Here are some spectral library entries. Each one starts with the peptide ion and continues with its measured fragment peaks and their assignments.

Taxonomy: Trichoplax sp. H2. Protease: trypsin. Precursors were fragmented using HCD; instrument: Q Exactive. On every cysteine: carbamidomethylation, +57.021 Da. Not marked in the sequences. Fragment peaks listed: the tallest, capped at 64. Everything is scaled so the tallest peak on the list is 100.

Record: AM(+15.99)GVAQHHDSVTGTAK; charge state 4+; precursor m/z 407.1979
113.772;1.7%
116.071;7.0%
119.518;1.8%
120.080;2.1%
127.034;1.7%
127.086;2.4%
129.102;100.0% y1-H2O
130.086;13.1% y1-NH3
130.096;1.7%
136.075;12.8%
138.055;28.4%
146.462;1.8%
147.113;16.0% y1
155.081;9.6% b2-CH4SO
159.076;2.3%
160.841;1.8%
161.092;1.9%
162.979;2.1%
171.113;3.8%
173.128;3.2%
189.087;2.5%
202.054;3.2%
218.150;9.1% y2
219.080;3.3% b2
239.137;2.4% y5++
242.112;2.1%
270.659;1.9%
293.163;2.0%
313.150;2.7%
319.200;2.3% y3
341.205;3.0%
341.707;4.1%
347.173;2.5% a4
350.823;3.2% b10+++
358.207;4.4% y4-H2O
364.683;2.2%
375.166;2.3% b4
376.220;3.6% y4
450.209;4.2%
454.746;2.0%
458.232;2.6% y9++
459.261;3.3% y5-H2O
474.237;2.4%
477.265;15.1% y5
525.728;4.8% b10++
554.287;3.1%
585.312;17.0%
731.228;2.1%
1525.820;2.9%
Reliability: 0.99

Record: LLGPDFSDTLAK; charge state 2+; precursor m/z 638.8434
96.757;18.8%
101.071;11.0%
102.055;8.6%
104.053;9.2%
110.071;9.8%
120.081;41.8% imm(F)
127.087;14.0% internal GP-CO
129.102;27.0% y1-H2O
130.086;14.6% y1-NH3
136.076;26.3%
143.117;3.9% internal LG-CO
147.113;21.4% y1
155.081;13.4% internal GP
157.133;13.9% internal LA-CO
171.113;5.8% internal LG
172.116;9.7%
173.092;10.9%
173.129;3.4%
175.119;15.2%
177.102;10.9%
181.061;3.6%
185.128;12.0% internal LA
185.164;5.1%
187.107;3.1%
187.144;3.8% internal TL-CO
199.180;100.0% a2
201.123;10.7% y2-NH3
205.097;4.0%
213.086;5.1% internal PD
213.159;3.2%
215.138;5.4% internal TL
217.137;11.2%
218.150;3.8% y2
227.175;24.7% b2
233.165;4.0%
235.108;3.0% internal FS
240.097;3.6%
247.143;3.5%
262.085;17.7%
270.108;15.2% internal GPD
271.142;2.9%
272.122;3.0%
276.133;4.3%
284.195;4.5% b3
297.155;4.3%
383.195;3.2% internal LGPD
389.181;3.1%
432.282;4.5% y4
497.248;28.8% y9++
525.761;10.0% y10++
634.336;16.3% y6
781.403;10.3% y7
790.396;3.8%
846.366;2.9%
861.437;5.6%
865.379;3.9%
896.434;14.9% y8
900.894;4.0%
915.534;15.4%
993.482;6.0% y9
1032.519;3.6% y10-H2O
1050.514;25.4% y10
1051.502;12.4%
1178.733;3.6%
Reliability: 0.99

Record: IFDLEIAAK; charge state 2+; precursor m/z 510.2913
72.081;26.3%
74.061;2.0%
84.045;3.4% imm(E-H2O)
84.081;5.6% imm(K-NH3)
86.097;100.0% imm(L/I)
87.056;1.4%
96.754;1.5%
96.760;1.8%
101.071;3.9%
102.055;3.9% imm(E)
110.072;1.8%
120.081;33.0% imm(F)
129.066;1.6%
129.102;8.0% y1-H2O
130.086;4.8% y1-NH3
136.076;5.0%
143.118;3.8%
147.113;7.2% y1
157.133;8.3% internal IA-CO
159.091;1.2%
165.101;1.5%
171.076;1.1%
171.114;1.4%
173.128;11.1%
175.119;5.2%
183.112;4.7%
183.149;1.6%
185.128;5.1% internal IA
185.165;1.6%
187.107;6.9%
197.128;1.6%
199.180;3.9%
200.139;1.1% y2-H2O
201.123;10.4% y2-NH3
216.096;1.0%
218.150;2.1% y2
229.118;1.4% internal DL
233.164;21.6% a2
243.133;1.7% internal LE
248.085;1.7%
248.160;1.7%
260.196;1.2%
261.159;1.9% b2
272.172;1.0%
288.201;1.9%
289.186;5.1% y3
330.167;1.4%
358.159;5.0% internal DLE
376.184;1.9% b3
402.270;3.7% y4
618.300;1.2%
622.353;1.5%
644.393;5.4% y6
719.415;1.9%
743.458;1.3%
759.423;15.7% y7
804.281;1.7%
906.486;5.2% y8
Reliability: 0.99

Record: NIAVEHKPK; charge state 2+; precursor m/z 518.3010
72.081;2.5% imm(V)
73.047;4.2%
84.081;14.4% imm(K-NH3)
86.097;26.9% imm(L/I)
87.056;2.5% a1
88.040;4.4%
96.758;2.9%
110.072;9.8% imm(H)
129.102;22.2% y1-H2O
130.086;5.6% y1-NH3
141.102;4.4%
143.118;2.7%
147.113;12.2% y1
149.045;7.5%
155.118;8.9%
167.055;4.9%
175.119;2.7%
183.113;10.2%
200.139;100.0% a2
216.134;3.3%
221.084;1.5%
226.155;4.1% y2-H2O
228.134;31.1% b2
239.094;2.5%
244.166;16.1% y2
249.624;3.3%
266.161;10.9% internal HK
267.108;3.5% internal EH
281.051;10.5%
282.145;2.4% b3-NH3
299.061;23.7%
299.171;11.7% b3
315.202;2.7%
344.976;4.4%
359.028;3.9%
361.182;2.5%
366.174;2.9% internal VEH
369.218;1.5% y6++
372.260;6.1% y3
377.192;1.4% internal EHK-H2O
385.222;2.0%
395.204;4.3% internal EHK
395.731;3.1% y7-H2O++
404.736;12.8% y7++
409.218;2.6%
415.037;6.2%
437.214;6.7% internal AVEH
461.279;6.0% y8++
466.271;6.0%
477.263;3.5%
485.277;3.9%
485.779;24.3%
494.273;5.5% internal VEHK
509.320;5.6% y4
509.790;7.3% precursor-NH3++
565.309;18.0%
620.349;2.5% y5-H2O
638.361;8.2% y5
711.356;2.4%
722.413;5.4%
737.430;10.2% y6
792.435;1.5% b7
808.321;1.4%
808.467;29.6% y7
Reliability: 0.99